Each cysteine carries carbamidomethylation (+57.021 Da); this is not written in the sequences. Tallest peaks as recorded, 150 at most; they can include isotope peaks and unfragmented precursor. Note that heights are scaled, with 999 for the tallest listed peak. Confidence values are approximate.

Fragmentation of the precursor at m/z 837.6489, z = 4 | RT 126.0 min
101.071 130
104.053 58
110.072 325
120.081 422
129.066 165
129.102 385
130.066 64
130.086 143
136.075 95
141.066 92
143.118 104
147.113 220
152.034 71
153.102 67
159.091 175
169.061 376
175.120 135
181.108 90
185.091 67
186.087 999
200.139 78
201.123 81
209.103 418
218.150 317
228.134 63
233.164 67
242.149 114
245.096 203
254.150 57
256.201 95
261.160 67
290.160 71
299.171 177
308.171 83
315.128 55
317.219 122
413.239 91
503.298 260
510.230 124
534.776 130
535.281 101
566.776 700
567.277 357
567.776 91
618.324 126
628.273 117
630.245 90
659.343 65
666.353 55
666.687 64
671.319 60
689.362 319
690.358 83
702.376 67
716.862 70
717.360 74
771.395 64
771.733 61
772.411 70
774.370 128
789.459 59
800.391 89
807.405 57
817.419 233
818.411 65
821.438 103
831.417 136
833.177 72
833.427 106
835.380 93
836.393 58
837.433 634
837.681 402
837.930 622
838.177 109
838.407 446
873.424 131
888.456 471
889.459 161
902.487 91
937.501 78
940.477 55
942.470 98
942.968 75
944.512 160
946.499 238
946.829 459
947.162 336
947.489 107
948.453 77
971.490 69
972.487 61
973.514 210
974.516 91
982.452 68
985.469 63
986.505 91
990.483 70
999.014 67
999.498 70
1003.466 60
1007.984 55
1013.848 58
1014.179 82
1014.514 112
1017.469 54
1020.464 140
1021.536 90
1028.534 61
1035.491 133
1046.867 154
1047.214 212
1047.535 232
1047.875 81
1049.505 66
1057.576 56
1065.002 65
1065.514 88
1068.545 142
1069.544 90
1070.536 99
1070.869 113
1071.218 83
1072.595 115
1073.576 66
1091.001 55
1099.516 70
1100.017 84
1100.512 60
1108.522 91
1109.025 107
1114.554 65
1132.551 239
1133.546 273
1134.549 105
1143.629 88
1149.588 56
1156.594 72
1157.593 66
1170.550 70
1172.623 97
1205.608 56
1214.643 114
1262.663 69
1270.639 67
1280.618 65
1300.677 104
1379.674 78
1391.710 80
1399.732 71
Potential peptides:
* GQLSDDEKFLFVDKNFMNSPM(ox)AQADWVAK	0.99
Modified residues: oxidation on M21
Chemical formula: C149H223N37O47S2
Mass error: +0.8 ppm
Matched intensity: 45%
Source protein: Myosin-11 (Myh11, O08638)
Order not shown by the fragments: G1-Q2, S4-F9, D13-F16
Peak assignments: b2 = 186.087, y10(2+) = 566.776, y8 = 888.456, immonium F = 120.081, y1-H2O = 129.102, b2-NH3 = 169.061, y10(2+) iso1 = 567.277, y6 = 689.362, y2 = 218.150, b10 = 1133.546, y4 = 503.298, y10 = 1132.551, y7 = 817.419, y1 = 147.113, int PM(ox) = 245.096, b3 = 299.171, immonium W = 159.091, y8 iso1 = 889.459, y1-NH3 = 130.086, y10-CH4SO = 1068.545, b9 = 1020.464, y9 = 1035.491, y10-CH4SO(2+) = 534.776, immonium Q = 101.071, y5 = 618.324, y3 = 317.219, int QL = 242.149, b19(2+) iso1 = 1109.025, b10 iso1 = 1134.549, y10-CH4SO(2+) iso1 = 535.281, b16(2+) = 942.470, b19(2+) = 1108.522, y10(2+) iso2 = 567.776, y10-CH4SO iso1 = 1069.544, y7-NH3 = 800.391, b19-H2O(2+) iso1 = 1100.017, y2-NH3 = 201.123, b12 = 1379.674, y2-H2O = 200.139, b16(2+) iso1 = 942.968, b19-H2O(2+) = 1099.516, y9-CH4SO = 971.490, int FL = 261.160, int SP = 185.091, int FL-CO = 233.164, b11 = 1280.618, b18(2+) = 1065.002, y9-CH4SO iso1 = 972.487, b19-H2O(2+) iso2 = 1100.512, immonium M = 104.053, int QAD = 315.128, b17(2+) = 1007.984

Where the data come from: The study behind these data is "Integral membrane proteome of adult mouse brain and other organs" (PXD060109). Derived from Mus musculus. Recorded for this sample: genotype: wild type; material: bladder; extract: integral membrane fraction (carbonate-extracted); time: adult. Proteins were subjected to digestion with trypsin.